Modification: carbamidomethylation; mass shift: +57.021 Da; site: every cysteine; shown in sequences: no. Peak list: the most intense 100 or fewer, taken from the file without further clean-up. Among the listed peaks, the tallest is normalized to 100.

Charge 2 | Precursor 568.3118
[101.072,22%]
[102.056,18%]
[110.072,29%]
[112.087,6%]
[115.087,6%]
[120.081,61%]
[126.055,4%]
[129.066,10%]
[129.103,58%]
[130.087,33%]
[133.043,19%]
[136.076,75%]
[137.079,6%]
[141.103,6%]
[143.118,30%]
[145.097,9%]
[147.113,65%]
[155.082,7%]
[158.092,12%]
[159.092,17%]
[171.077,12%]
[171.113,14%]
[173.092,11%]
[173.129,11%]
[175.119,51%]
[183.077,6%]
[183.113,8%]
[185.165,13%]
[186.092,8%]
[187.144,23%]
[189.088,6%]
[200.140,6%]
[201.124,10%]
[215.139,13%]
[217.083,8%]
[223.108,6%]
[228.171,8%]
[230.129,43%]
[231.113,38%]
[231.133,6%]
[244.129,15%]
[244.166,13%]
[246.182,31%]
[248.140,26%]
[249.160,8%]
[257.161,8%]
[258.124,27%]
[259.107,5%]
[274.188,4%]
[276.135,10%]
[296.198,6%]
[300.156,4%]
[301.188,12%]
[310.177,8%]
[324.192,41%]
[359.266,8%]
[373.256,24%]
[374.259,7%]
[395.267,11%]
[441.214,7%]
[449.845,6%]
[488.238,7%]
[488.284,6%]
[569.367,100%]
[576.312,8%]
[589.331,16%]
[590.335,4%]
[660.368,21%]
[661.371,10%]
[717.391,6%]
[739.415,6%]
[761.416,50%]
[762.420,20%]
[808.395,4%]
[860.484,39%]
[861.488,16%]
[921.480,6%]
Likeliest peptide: QFVTATDVVR
Match confidence: 99%
Calculated monoisotopic mass: 1134.6033 Da | Precursor mass error: +5.0 ppm | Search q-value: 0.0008 | Residues whose order the peaks leave open: Q1-F2
Assigned peaks:
ion	m/z
a1	101.072
R-NH3 immonium	112.087
F immonium	120.081
y1-NH3	158.092
y1	175.119
a2	248.140
y2-NH3	257.161
b2-H2O	258.124
b2-NH3	259.107
y2	274.188
b2	276.135
y3	373.256
y3 iso1	374.259
y4	488.284
y5	589.331
y5 iso1	590.335
y6	660.368
y6 iso1	661.371
y7	761.416
y7 iso1	762.420
y8	860.484
y8 iso1	861.488

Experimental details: Material from Equus caballus was analysed. The sample: material: synovial fluid; extract: native (no depletion). Protease for the digest: trypsin. MS/MS acquired on Q Exactive.